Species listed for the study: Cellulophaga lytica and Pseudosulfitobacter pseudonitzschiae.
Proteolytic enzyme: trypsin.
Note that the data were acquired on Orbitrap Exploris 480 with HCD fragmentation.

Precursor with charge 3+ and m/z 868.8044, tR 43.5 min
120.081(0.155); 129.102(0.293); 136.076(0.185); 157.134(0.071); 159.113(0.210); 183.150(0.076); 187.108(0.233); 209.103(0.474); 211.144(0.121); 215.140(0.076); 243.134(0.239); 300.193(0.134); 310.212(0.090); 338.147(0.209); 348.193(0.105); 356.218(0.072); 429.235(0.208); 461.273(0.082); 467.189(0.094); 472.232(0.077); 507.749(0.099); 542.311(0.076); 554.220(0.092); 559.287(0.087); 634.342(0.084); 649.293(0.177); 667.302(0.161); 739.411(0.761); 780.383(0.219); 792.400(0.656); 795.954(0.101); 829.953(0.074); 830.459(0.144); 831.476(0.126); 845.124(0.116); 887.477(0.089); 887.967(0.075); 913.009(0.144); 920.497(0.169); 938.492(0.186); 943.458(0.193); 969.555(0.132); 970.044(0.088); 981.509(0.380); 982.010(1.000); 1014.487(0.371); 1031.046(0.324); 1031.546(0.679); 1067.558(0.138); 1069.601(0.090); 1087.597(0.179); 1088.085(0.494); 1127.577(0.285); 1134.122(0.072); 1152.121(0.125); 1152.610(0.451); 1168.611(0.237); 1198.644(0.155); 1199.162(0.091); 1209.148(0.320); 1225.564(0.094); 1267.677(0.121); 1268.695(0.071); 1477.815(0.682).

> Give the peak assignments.
792.40 y7, 920.50 y8 +K, 1067.56 y9 +F, 1168.61 y10 +T, 1267.68 y11 +V, 634.34 y11++, 1477.82 y13 +PI, 739.41 y13++, 795.95 y14++ +I, 831.48 y15++ +A, 913.01 y16++ +Y, 969.56 y17++ +L, 1069.60 y19++ +SI, 1134.12 y20++ +E, 1198.64 y21++ +E, 845.12 y22+++ +H, 209.10 b2 +AH, 338.15 b3 +E, 467.19 b4 +E, 554.22 b5 +S, 667.30 b6 +I, 780.38 b7 +L, 943.46 b8 +Y, 472.23 b8++, 1014.49 b9 +A, 507.75 b9++, 1127.58 b10 +I, 649.29 b6-H2O, 183.15 int. IP-CO, 211.14 int. IP, 310.21 int. PIV, 348.19 int. LYA, 461.27 int. ILYA, 120.08 imm(F), 136.08 imm(Y)

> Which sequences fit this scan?
AHEESILYAIPIVTFKPFATSNR
Estimated probability: 99%